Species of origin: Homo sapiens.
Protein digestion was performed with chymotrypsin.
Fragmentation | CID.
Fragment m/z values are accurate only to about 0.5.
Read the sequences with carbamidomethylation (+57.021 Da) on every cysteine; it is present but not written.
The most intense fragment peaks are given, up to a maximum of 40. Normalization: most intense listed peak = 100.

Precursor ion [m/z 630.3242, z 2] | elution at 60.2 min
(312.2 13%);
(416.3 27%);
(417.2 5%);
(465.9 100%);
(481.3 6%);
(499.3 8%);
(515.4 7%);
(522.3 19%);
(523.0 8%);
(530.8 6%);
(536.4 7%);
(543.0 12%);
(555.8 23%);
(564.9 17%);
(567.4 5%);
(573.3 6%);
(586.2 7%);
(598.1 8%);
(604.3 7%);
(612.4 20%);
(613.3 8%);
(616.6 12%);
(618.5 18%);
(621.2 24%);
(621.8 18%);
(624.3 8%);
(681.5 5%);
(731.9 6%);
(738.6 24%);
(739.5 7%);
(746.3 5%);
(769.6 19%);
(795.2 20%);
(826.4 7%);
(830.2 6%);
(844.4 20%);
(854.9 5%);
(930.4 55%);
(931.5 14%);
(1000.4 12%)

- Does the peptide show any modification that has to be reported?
  No, none to report.

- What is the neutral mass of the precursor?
  Neutral mass = 2 × (m/z − 1.00728) = 1258.634 Da.

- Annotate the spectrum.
  y4 416.3 | y5 515.4 | y6 586.2 | y7 746.3 | y9 930.4 | y9²⁺ 465.9 | y10²⁺ 522.3 | b8 844.4 | b9 1000.4 | b11²⁺ 564.9 | b3-H2O 312.2 | b8-H2O 826.4 | p-H2O²⁺ 621.2 | y9 iso1 931.5

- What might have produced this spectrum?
  DTLPSCAVRAGL (99%)